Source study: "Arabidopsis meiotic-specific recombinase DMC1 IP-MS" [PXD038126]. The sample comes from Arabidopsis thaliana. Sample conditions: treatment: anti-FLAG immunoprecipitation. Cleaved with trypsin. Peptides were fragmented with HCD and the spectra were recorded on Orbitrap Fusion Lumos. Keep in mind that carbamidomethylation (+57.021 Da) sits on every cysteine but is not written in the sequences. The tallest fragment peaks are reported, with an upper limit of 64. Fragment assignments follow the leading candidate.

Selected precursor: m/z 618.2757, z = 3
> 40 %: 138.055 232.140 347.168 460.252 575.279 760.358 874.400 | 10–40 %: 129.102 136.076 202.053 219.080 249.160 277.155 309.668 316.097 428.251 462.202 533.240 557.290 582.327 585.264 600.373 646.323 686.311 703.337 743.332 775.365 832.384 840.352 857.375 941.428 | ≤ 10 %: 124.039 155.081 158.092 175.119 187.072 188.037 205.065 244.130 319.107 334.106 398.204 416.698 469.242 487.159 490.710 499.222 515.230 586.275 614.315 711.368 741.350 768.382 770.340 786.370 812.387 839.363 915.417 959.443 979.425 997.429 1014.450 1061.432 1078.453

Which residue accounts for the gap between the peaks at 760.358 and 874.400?
The gap amounts to 114.042; the matching residue is asparagine (N) at residue mass 114.043.

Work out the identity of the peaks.
- y1, 175.119
- y2, 232.140
- y4, 460.252
- y5, 575.279
- y6, 703.337
- y7, 760.358
- y8, 874.400
- y10, 1078.453
- b2, 219.080
- b4, 462.202
- b5, 533.240
- b6, 646.323
- b7, 775.365
- b8, 832.384
- b8^2+, 416.698
- b9, 979.425
- y1-NH3, 158.092
- y6-NH3, 686.311
- y7-NH3, 743.332
- y8-NH3, 857.375
- y10-NH3, 1061.432
- b2-CH4SO, 155.081
- b4-CH4SO, 398.204
- b5-CH4SO, 469.242
- b5-H2O, 515.230
- b6-CH4SO, 582.327
- b7-CH4SO, 711.368
- internal-DA, 187.072
- internal-GM[Oxidation], 205.065
- internal-KD, 244.130
- internal-EGM[Oxidation]-H2O, 316.097
- internal-GM[Oxidation]N, 319.107
- internal-EGM[Oxidation], 334.106
- internal-KDAI, 428.251

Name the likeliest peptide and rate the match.
AM[Oxidation]KDAIEGM[Oxidation]NGQDLDGR
How sure: very high, 99%
Close rivals: none

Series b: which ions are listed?
b2, b4, b5, b6, b7, b8 and b9.

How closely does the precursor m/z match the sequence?
m/z (calc) = 618.2770; error = -2.1 ppm.

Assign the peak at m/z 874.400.
The ion y8 gives the peak at m/z 874.400; it corresponds to the last 8 residues (NGQDLDGR), charge 1+.

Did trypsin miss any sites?
Count: 1. Location: after K3.